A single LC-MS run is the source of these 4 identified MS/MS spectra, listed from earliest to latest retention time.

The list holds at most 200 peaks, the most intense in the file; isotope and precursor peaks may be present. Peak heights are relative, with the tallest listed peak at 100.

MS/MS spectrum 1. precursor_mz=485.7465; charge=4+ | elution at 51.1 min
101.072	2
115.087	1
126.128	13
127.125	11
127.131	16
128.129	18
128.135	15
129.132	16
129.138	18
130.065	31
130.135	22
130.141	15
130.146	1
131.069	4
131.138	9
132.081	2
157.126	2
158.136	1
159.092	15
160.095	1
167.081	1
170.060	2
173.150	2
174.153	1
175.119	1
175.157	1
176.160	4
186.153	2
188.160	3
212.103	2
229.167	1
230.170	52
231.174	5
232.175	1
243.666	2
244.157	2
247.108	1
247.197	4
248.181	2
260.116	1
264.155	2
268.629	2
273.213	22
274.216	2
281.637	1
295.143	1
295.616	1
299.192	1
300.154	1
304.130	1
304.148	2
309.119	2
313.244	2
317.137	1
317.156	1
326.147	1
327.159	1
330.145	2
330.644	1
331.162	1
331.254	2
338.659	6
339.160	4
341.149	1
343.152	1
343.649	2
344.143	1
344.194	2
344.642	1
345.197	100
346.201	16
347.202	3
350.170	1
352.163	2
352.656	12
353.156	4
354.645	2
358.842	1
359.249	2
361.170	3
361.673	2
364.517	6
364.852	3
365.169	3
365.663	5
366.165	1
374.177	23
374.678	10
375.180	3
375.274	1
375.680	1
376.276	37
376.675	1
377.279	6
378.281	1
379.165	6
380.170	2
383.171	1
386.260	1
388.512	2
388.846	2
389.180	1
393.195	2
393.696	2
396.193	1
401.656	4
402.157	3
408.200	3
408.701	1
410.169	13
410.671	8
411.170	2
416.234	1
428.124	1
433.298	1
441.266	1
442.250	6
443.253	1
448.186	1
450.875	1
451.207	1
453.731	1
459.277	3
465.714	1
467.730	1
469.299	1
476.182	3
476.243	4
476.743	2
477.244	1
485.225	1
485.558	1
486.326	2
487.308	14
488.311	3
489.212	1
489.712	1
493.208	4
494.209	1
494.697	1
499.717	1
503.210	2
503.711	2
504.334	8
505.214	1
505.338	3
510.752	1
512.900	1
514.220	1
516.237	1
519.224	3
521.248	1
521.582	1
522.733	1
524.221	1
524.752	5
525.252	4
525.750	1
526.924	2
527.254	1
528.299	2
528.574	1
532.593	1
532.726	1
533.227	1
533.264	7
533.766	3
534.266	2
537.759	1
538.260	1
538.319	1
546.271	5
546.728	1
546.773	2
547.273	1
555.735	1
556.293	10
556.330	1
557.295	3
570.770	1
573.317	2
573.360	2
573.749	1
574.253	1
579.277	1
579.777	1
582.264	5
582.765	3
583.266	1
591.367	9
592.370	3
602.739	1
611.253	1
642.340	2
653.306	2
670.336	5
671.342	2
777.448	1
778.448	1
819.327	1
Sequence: (+229.16)-DPNNLLNDWSQK(+229.16) with a calcium ion in place of two protons (+37.947 Da); the site is not settled (confidence 90%)
From protein: 26S proteasome non-ATPase regulatory subunit 12 (Psmd12, Q9D8W5)
Species: Mus musculus
Precursor neutral mass: 1938.957 Da
Fragment ions: 101.072 (immonium Q) | 126.128 (reporter) | 127.125 (reporter) | 127.131 (reporter) | 128.129 (reporter) | 128.135 (reporter) | 129.132 (reporter) | 129.138 (reporter) | 130.135 (reporter) | 130.141 (reporter) | 130.146 (reporter) | 131.138 (reporter) | 159.092 (immonium W) | 160.095 (immonium W iso1) | 212.103 (internal PN) | 230.170 (intact tag) | 231.174 (intact tag iso1) | 232.175 (intact tag iso2) | 244.157 (y2-NH3++) | 326.147 (internal PNN) | 345.197 (b1+) | 346.201 (b1+ iso1) | 347.202 (b1+ iso2) | 359.249 (y1-NH3+) | 376.276 (y1+) | 377.279 (y1+ iso1) | 378.281 (y1+ iso2) | 442.250 (b2+) | 443.253 (b2+ iso1) | 465.714 (y5++) | 486.326 (y2-H2O+) | 504.334 (y2+) | 505.338 (y2+ iso1) | 514.220 (y6-NH3++) | 522.733 (y6++) | 528.299 (a3+) | 556.293 (b3+) | 557.295 (b3+ iso1) | 573.360 (y3-H2O+) | 579.277 (y7++) | 579.777 (y7++ iso1) | 591.367 (y3+) | 592.370 (y3+ iso1) | 642.340 (a4+) | 653.306 (b4-NH3+) | 670.336 (b4+) | 671.342 (b4+ iso1) | 777.448 (y4+) | 778.448 (y4+ iso1)

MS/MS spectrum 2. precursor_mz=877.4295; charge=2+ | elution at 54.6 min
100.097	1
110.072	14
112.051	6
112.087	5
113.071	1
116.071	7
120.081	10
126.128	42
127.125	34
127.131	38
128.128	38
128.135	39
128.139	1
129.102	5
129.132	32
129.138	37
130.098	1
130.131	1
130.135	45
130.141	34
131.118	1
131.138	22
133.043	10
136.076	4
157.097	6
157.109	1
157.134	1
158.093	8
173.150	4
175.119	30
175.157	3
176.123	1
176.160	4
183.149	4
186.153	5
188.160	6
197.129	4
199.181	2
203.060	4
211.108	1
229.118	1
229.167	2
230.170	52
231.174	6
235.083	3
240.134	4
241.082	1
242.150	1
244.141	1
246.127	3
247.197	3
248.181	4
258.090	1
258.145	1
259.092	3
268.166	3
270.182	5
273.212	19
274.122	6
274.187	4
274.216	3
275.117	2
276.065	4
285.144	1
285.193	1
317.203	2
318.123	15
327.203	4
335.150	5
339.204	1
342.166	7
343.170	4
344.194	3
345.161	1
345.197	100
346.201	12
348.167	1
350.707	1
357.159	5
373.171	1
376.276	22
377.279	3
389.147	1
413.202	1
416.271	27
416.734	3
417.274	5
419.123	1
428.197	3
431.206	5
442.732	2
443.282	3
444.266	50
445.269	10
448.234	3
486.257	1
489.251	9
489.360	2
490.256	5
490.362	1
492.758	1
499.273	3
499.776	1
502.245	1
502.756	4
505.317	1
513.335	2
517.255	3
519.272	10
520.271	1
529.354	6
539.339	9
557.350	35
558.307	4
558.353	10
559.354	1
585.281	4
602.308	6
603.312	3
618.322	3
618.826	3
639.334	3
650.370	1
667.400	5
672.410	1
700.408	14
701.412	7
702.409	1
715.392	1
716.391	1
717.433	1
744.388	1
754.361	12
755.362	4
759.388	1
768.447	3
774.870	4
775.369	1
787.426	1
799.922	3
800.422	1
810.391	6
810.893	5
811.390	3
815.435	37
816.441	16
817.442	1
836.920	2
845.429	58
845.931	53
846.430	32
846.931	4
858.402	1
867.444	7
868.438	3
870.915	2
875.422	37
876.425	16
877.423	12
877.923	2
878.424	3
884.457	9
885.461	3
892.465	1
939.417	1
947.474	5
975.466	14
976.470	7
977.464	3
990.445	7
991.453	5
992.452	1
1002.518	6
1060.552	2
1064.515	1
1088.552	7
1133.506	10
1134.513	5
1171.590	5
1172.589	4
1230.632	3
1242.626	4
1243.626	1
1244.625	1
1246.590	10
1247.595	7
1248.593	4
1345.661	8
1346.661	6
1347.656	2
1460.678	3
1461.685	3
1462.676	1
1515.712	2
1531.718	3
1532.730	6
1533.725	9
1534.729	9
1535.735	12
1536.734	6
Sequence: (+229.16)-DVIE(+14.02)DC(+57.02)LM(+15.99)ALC(+57.02)R (confidence 90%)
Chemical formula: C69[13C]4H125N18[15N]O24S3
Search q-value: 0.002
From protein: Ryanodine receptor 1 (Ryr1, E9PZQ0)
Species: Mus musculus
Precursor neutral mass: 1752.844 Da
Fragment ions: 112.087 (immonium R-NH3) | 126.128 (reporter) | 127.125 (reporter) | 127.131 (reporter) | 128.128 (reporter) | 128.135 (reporter) | 128.139 (reporter) | 129.132 (reporter) | 129.138 (reporter) | 130.131 (reporter) | 130.135 (reporter) | 130.141 (reporter) | 131.138 (reporter) | 133.043 (immonium C(cam)) | 157.109 (y1-H2O+) | 158.093 (y1-NH3+) | 175.119 (y1+) | 176.123 (y1+ iso1) | 230.170 (intact tag) | 231.174 (intact tag iso1) | 241.082 (internal E(+14.02)D-H2O) | 246.127 (internal C(+57.02)L-CO) | 259.092 (internal E(+14.02)D) | 274.122 (internal C(+57.02)L) | 276.065 (internal DC(+57.02)) | 317.203 (a1+) | 318.123 (y2-NH3+) | 335.150 (y2+) | 345.161 (internal ALC(+57.02)) | 345.197 (b1+) | 346.201 (b1+ iso1) | 389.147 (internal DC(+57.02)L) | 416.271 (a2+) | 417.274 (a2+ iso1) | 419.123 (internal E(+14.02)DC(+57.02)) | 431.206 (y3-NH3+) | 444.266 (b2+) | 445.269 (b2+ iso1) | 448.234 (y3+) | 502.245 (y4-NH3+) | 519.272 (y4+) | 520.271 (y4+ iso1) | 529.354 (a3+) | 539.339 (b3-H2O+) | 557.350 (b3+) | 558.353 (b3+ iso1) | 559.354 (b3+ iso2) | 602.308 (y5-CH4SO+) | 603.312 (y5-CH4SO+ iso1) | 672.410 (a4+) | 700.408 (b4+) | 701.412 (b4+ iso1) | 702.409 (b4+ iso2) | 715.392 (y6-CH4SO+) | 716.391 (y6-CH4SO+ iso1) | 815.435 (b5+) | 816.441 (b5+ iso1) | 817.442 (b5+ iso2) | 845.429 (p-CH4SO++) | 845.931 (p-CH4SO++ iso1) | 846.430 (p-CH4SO++ iso2) | 846.931 (p-CH4SO++ iso3) | 875.422 (y7-CH4SO+) | 876.425 (y7-CH4SO+ iso1) | 877.423 (p++) | 877.923 (p++ iso1) | 878.424 (p++ iso2) | 939.417 (y7+) | 947.474 (a6+) | 975.466 (b6+) | 976.470 (b6+ iso1) | 990.445 (y8-CH4SO+) | 991.453 (y8-CH4SO+ iso1) | 992.452 (y8-CH4SO+ iso2) | 1060.552 (a7+) | 1088.552 (b7+) | 1133.506 (y9-CH4SO+) | 1134.513 (y9-CH4SO+ iso1) | 1171.590 (b8-CH4SO+) | 1172.589 (b8-CH4SO+ iso1) | 1242.626 (b9-CH4SO+) | 1243.626 (b9-CH4SO+ iso1) | 1244.625 (b9-CH4SO+ iso2) | 1246.590 (y10-CH4SO+) | 1247.595 (y10-CH4SO+ iso1) | 1248.593 (y10-CH4SO+ iso2) | 1345.661 (y11-CH4SO+) | 1346.661 (y11-CH4SO+ iso1) | 1347.656 (y11-CH4SO+ iso2)

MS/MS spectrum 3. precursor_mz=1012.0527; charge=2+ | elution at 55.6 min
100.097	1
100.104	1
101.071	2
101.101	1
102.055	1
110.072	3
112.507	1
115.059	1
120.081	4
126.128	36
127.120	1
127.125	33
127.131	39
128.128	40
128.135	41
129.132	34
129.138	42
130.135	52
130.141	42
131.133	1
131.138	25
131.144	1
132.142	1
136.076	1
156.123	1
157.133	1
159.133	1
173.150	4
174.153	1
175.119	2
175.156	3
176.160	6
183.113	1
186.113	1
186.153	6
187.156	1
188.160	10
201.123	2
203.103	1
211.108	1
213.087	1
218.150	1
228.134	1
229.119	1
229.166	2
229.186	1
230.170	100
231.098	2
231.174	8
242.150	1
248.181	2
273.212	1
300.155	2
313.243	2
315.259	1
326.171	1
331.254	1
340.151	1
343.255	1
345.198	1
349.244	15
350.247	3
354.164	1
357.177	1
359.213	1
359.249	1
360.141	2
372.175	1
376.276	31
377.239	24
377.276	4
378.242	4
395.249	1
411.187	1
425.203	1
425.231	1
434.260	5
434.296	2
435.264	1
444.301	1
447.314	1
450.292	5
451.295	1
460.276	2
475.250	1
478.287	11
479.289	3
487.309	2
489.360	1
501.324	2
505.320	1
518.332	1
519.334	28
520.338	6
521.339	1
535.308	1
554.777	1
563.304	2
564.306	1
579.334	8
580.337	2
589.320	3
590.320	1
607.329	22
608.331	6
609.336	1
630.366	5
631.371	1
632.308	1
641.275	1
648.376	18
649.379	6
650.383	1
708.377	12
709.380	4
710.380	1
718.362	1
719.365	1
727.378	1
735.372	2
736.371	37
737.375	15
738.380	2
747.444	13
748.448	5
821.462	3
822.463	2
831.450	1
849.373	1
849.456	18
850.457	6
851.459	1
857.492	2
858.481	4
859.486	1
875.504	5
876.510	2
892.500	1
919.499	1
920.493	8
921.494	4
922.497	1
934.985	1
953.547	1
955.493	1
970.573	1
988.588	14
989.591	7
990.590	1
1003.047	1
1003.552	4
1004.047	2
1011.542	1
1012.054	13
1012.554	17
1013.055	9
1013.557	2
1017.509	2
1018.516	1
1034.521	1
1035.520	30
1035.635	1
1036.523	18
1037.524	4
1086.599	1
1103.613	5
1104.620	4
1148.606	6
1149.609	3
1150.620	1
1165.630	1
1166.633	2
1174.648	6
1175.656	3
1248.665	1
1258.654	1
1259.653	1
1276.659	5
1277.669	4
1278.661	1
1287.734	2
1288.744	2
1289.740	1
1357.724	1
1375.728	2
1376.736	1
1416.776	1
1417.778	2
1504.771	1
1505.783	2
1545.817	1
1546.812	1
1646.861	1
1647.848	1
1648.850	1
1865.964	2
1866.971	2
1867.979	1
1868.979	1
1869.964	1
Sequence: (+229.16)-FTEELADLQVEE(+14.02)K(+229.16) (confidence 90%)
Chemical formula: C85[13C]8H149N17[15N]2O30
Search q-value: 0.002
From protein: Obscurin (Obscn, A2AAJ9)
Species: Mus musculus
Precursor neutral mass: 2022.091 Da
Fragment ions: 101.071 (immonium Q) | 102.055 (immonium E) | 120.081 (immonium F) | 126.128 (reporter) | 127.120 (reporter) | 127.125 (reporter) | 127.131 (reporter) | 128.128 (reporter) | 128.135 (reporter) | 129.132 (reporter) | 129.138 (reporter) | 130.135 (reporter) | 130.141 (reporter) | 131.133 (reporter) | 131.138 (reporter) | 131.144 (reporter) | 132.142 (reporter iso1) | 201.123 (internal DL-CO) | 203.103 (internal TE-CO) | 213.087 (internal TE-H2O) | 228.134 (internal QV) | 229.119 (internal DL) | 230.170 (intact tag) | 231.098 (internal TE) | 231.174 (intact tag iso1) | 242.150 (internal LQ) | 300.155 (internal LAD) | 349.244 (a1+) | 350.247 (a1+ iso1) | 354.164 (internal EEL-H2O) | 357.177 (internal DLQ) | 359.249 (y1-NH3+) | 360.141 (internal TEE) | 372.175 (internal EEL) | 376.276 (y1+) | 377.239 (b1+) | 377.276 (y1+ iso1) | 378.242 (b1+ iso1) | 450.292 (a2+) | 451.295 (a2+ iso1) | 460.276 (b2-H2O+) | 478.287 (b2+) | 479.289 (b2+ iso1) | 501.324 (y2-H2O+) | 519.334 (y2+) | 520.338 (y2+ iso1) | 521.339 (y2+ iso2) | 579.334 (a3+) | 580.337 (a3+ iso1) | 589.320 (b3-H2O+) | 590.320 (b3-H2O+ iso1) | 607.329 (b3+) | 608.331 (b3+ iso1) | 609.336 (b3+ iso2) | 630.366 (y3-H2O+) | 631.371 (y3-H2O+ iso1) | 648.376 (y3+) | 649.379 (y3+ iso1) | 650.383 (y3+ iso2) | 708.377 (a4+) | 709.380 (a4+ iso1) | 710.380 (a4+ iso2) | 718.362 (b4-H2O+) | 719.365 (b4-H2O+ iso1) | 736.371 (b4+) | 737.375 (b4+ iso1) | 738.380 (b4+ iso2) | 747.444 (y4+) | 748.448 (y4+ iso1) | 821.462 (a5+) | 822.463 (a5+ iso1) | 831.450 (b5-H2O+) | 849.456 (b5+) | 850.457 (b5+ iso1) | 851.459 (b5+ iso2) | 857.492 (y5-H2O+) | 858.481 (y5-NH3+) | 859.486 (y5-NH3+ iso1) | 875.504 (y5+) | 876.510 (y5+ iso1) | 892.500 (a6+) | 920.493 (b6+) | 921.494 (b6+ iso1) | 922.497 (b6+ iso2) | 970.573 (y6-H2O+) | 988.588 (y6+) | 989.591 (y6+ iso1) | 990.590 (y6+ iso2) | 1003.047 (p-H2O++) | 1012.054 (p++) | 1012.554 (p++ iso1) | 1013.055 (p++ iso2) | 1013.557 (p++ iso3) | 1017.509 (b7-H2O+) | 1018.516 (b7-H2O+ iso1) | 1035.520 (b7+) | 1036.523 (b7+ iso1) | 1037.524 (b7+ iso2) | 1103.613 (y7+) | 1104.620 (y7+ iso1) | 1148.606 (b8+) | 1149.609 (b8+ iso1) | 1150.620 (b8+ iso2) | 1174.648 (y8+) | 1175.656 (y8+ iso1) | 1248.665 (a9+) | 1258.654 (b9-H2O+) | 1259.653 (b9-H2O+ iso1) | 1276.659 (b9+) | 1277.669 (b9+ iso1) | 1278.661 (b9+ iso2) | 1287.734 (y9+) | 1288.744 (y9+ iso1) | 1289.740 (y9+ iso2) | 1357.724 (b10-H2O+) | 1375.728 (b10+) | 1376.736 (b10+ iso1) | 1416.776 (y10+) | 1504.771 (b11+) | 1505.783 (b11+ iso1) | 1545.817 (y11+) | 1546.812 (y11+ iso1) | 1646.861 (y12+)

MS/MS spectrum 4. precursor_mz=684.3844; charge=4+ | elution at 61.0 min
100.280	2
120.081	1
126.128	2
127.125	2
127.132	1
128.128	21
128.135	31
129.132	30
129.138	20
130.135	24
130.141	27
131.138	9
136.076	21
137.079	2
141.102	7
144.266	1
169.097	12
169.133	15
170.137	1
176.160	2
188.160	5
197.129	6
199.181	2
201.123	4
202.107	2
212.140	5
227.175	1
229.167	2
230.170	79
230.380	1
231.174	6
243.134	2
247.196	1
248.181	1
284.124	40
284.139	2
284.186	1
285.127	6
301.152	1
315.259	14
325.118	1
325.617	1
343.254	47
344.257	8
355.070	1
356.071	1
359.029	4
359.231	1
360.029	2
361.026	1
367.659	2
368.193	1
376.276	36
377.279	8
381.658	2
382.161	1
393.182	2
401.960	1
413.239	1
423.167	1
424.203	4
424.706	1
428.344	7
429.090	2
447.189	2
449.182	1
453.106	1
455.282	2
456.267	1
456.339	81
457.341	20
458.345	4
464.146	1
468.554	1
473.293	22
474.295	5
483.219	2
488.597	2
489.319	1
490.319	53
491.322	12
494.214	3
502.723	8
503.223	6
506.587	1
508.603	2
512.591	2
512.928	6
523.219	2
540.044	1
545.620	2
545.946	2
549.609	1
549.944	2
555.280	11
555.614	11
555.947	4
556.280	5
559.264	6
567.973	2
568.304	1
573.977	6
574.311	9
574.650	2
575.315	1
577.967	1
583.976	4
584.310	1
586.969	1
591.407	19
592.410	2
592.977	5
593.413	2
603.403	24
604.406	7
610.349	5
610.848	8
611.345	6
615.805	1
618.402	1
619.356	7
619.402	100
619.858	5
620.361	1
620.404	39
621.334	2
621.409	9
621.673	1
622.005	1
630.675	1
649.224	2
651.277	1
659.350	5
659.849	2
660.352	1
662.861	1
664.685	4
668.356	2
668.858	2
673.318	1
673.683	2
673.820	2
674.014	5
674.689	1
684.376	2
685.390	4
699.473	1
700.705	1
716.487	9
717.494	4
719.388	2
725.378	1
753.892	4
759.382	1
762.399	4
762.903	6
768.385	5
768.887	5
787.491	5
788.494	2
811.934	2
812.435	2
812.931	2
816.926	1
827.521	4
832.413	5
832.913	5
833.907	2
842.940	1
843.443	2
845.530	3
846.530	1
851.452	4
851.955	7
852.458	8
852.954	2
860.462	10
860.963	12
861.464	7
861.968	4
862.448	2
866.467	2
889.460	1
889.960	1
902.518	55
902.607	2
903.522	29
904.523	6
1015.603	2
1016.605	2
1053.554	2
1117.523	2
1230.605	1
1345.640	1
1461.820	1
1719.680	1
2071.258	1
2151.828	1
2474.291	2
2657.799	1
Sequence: (+229.16)-LLYPADIPVGNDQLLELLNK(+229.16) with a calcium ion in place of two protons (+37.947 Da); the site is not settled (confidence 90%)
From protein: Periostin (Postn, Q62009)
Species: Mus musculus
Precursor neutral mass: 2733.508 Da
Fragment ions: 126.128 (reporter) | 127.125 (reporter) | 127.132 (reporter) | 128.128 (reporter) | 128.135 (reporter) | 129.132 (reporter) | 129.138 (reporter) | 130.135 (reporter) | 130.141 (reporter) | 131.138 (reporter) | 136.076 (immonium Y) | 137.079 (immonium Y iso1) | 141.102 (internal PA-CO) | 169.097 (internal PA) | 169.133 (internal PV-CO) | 170.137 (internal PV-CO iso1) | 197.129 (internal PV) | 199.181 (internal LL-CO) | 227.175 (internal LL) | 230.170 (intact tag) | 231.174 (intact tag iso1) | 243.134 (internal LE) | 284.124 (internal PAD) | 285.127 (internal PAD iso1) | 315.259 (a1+) | 343.254 (b1+) | 344.257 (b1+ iso1) | 368.193 (internal PVGN) | 376.276 (y1+) | 377.279 (y1+ iso1) | 428.344 (a2+) | 447.189 (internal YPAD) | 453.106 (internal GND(+37.95)Q) | 456.339 (b2+) | 457.341 (b2+ iso1) | 458.345 (b2+ iso2) | 473.293 (y2-NH3+) | 474.295 (y2-NH3+ iso1) | 490.319 (y2+) | 491.322 (y2+ iso1) | 591.407 (a3+) | 592.410 (a3+ iso1) | 603.403 (y3+) | 604.406 (y3+ iso1) | 619.402 (b3+) | 620.404 (b3+ iso1) | 621.409 (b3+ iso2) | 649.224 (internal PVGND(+37.95)Q) | 668.356 (y9-NH3++) | 668.858 (y9-NH3++ iso1) | 716.487 (y4+) | 717.494 (y4+ iso1) | 725.378 (y10-NH3++) | 753.892 (y11-NH3++) | 762.399 (y11++) | 762.903 (y11++ iso1) | 787.491 (b5+) | 788.494 (b5+ iso1) | 811.934 (y12++) | 812.435 (y12++ iso1) | 812.931 (y12++ iso2) | 827.521 (y5-H2O+) | 845.530 (y5+) | 846.530 (y5+ iso1) | 851.452 (y13-H2O++) | 851.955 (y13-NH3++) | 852.458 (y13-NH3++ iso1) | 852.954 (y13-NH3++ iso2) | 860.462 (y13++) | 860.963 (y13++ iso1) | 861.464 (y13++ iso2) | 861.968 (y13++ iso3) | 902.518 (b6+) | 903.522 (b6+ iso1) | 904.523 (b6+ iso2) | 1015.603 (b7+) | 1016.605 (b7+ iso1)

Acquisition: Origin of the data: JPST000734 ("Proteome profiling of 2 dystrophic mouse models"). The sample is from Mus musculus. The digesting enzyme was trypsin. Measured on Q Exactive (HCD).